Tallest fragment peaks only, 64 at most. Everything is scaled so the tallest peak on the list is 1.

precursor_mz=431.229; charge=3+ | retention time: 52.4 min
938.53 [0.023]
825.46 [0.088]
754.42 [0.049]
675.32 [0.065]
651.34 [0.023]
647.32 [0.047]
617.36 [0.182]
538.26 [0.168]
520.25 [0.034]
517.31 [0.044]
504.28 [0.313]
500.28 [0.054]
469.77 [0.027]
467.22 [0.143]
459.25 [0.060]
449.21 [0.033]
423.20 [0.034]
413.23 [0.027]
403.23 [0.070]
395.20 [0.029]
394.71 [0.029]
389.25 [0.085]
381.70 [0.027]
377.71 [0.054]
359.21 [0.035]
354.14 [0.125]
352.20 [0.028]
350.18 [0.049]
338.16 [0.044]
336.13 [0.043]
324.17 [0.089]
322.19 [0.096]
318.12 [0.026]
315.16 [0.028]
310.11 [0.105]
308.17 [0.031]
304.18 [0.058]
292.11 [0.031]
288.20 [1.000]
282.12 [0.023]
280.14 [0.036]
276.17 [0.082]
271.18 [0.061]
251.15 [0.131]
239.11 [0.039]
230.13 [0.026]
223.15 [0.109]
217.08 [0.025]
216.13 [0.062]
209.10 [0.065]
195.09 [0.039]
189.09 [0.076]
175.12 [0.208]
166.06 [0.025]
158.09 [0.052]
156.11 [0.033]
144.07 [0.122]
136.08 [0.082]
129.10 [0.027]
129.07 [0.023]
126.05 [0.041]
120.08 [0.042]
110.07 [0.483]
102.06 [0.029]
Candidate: DTHLAHITDLR
How sure: very strong, 99%
Modifications: none
Calculated mass: 1290.6680 Da
Share of listed intensity explained: 75%
Backbone bonds with an ion: 9 of 10
Protein match: nicotinate-nucleotide diphosphorylase (carboxylating) (nadC, A0AAI8QH00)
Species: Helicobacter cinaedi
Observed mass: 1290.665 Da
Ions assigned:
ion	m/z
immonium H	110.07
y1-NH3	158.09
y1	175.12
a2	189.09
int(AH)	209.10
b2	217.08
int(HL-CO)	223.15
int(TH)	239.11
int(HL)	251.15
y2-NH3	271.18
y2	288.20
int(HLA)	322.19
b3-H2O	336.13
b6^2	338.16
int(THL)	352.20
b3	354.14
y9^3	359.21
y6^2	377.71
b7^2	394.71
b7^2+i	395.20
y3	403.23
y7^2	413.23
b4-H2O	449.21
int(HLAH)	459.25
b4	467.22
y8^2	469.77
y4	504.28
b5-H2O	520.25
b5	538.26
y5	617.36
a6	647.32
b6	675.32
y6	754.42
y7	825.46
y8	938.53

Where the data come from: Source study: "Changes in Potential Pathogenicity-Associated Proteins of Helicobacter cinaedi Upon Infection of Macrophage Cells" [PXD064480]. Organism(s): Helicobacter cinaedi CCUG 18818 = ATCC BAA-847. Sample conditions: strain: ATCC BAA-847. Cleaved with trypsin. The instrument used was Q Exactive HF.